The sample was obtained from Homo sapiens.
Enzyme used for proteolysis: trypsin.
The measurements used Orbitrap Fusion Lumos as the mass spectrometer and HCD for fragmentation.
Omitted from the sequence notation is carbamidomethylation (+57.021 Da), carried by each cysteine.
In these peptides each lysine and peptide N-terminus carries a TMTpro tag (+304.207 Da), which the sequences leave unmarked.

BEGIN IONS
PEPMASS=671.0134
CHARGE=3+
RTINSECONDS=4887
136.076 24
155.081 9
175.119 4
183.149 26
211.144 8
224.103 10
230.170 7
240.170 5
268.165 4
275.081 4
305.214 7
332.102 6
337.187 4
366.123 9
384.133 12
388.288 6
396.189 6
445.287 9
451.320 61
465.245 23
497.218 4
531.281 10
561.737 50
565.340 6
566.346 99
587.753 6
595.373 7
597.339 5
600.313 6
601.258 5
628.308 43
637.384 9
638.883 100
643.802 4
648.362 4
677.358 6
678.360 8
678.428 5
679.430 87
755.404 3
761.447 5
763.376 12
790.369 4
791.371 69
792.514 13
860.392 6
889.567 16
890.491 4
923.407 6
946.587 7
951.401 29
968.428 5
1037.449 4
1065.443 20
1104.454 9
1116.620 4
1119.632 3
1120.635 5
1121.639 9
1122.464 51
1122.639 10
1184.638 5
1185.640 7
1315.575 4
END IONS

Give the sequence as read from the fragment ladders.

The precursor at m/z 671.0134 with charge 3+ has a neutral mass of 2010.018 Da.

y ions, from the C-terminus, starting at water plus a proton (19.018):
y1 451.320: +432.302 = K(+304.21)
y2 566.346: +115.026 = D
y3 679.430: +113.084 = L/I
y4 792.514: +113.084 = L/I
y5 889.567: +97.053 = P
y6 946.587: +57.020 = G
Between the last y ion and the whole peptide (MH+): 1064.44 = residues not identified by this step

The b series is read from the N-terminus and starts from a proton (1.007):
b1 465.245: +464.238 = C(+57.02) with the terminal +304.21
b2 628.308: +163.063 = Y
b3 791.371: +163.063 = Y
b4 951.401: +160.030 = C(+57.02)
b5 1065.443: +114.042 = N
b6 1122.464: +57.021 = G

With a calculated mass of 2010.020 Da, CYYCNGPILDK is the matched peptide. The masses do not tell L from I, so that choice is not read from the ladders.

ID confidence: 99%
Labelled peaks: y1 = 451.320; y2 = 566.346; y3 = 679.430; y4 = 792.514; y5 = 889.567; y5(2+) = 445.287; y6 = 946.587; b1 = 465.245; b2 = 628.308; b3 = 791.371; b4 = 951.401; b5 = 1065.443; b6 = 1122.464; b6-18 = 1104.454; b8-17 = 1315.575; a2 = 600.313; a3 = 763.376; a4 = 923.407; a5 = 1037.449; int GP = 155.081; int PI-28 = 183.149; int PI = 211.144; int GPI = 268.165; int CN = 275.081; int CNG = 332.102; Y immonium = 136.076; tag ion = 305.214